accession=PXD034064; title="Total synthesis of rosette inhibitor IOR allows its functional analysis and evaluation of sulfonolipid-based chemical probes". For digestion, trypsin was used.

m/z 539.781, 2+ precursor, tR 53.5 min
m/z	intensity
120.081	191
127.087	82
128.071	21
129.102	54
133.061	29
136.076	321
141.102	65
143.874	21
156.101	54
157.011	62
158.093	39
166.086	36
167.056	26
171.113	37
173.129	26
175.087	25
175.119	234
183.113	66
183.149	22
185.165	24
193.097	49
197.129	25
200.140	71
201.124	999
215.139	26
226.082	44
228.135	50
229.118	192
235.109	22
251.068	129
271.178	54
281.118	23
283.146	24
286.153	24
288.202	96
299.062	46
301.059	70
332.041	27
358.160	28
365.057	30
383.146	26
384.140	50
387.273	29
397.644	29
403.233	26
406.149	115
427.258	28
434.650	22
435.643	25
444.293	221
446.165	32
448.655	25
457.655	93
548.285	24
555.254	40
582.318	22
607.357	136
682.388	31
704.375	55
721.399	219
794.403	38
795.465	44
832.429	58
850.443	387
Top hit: DIENYGVIR (confidence 0.99)
Modifications: none; Elemental formula: C47H75N13O16; Monoisotopic mass: 1077.5455 Da; Bonds covered: 7 of 8; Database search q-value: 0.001; Taxon: Echinicola pacifica; Order not fixed by the main ion series: D1-I2
Marked peaks:
a2	201.12
y7	850.44
imm Y	136.08
y1	175.12
y4	444.29
y6	721.40
b2	229.12
y5	607.36
y2	288.20
y7-H2O	832.43
y6-NH3	704.38
y2-NH3	271.18
y1-NH3	158.09
y3	387.27
b3	358.16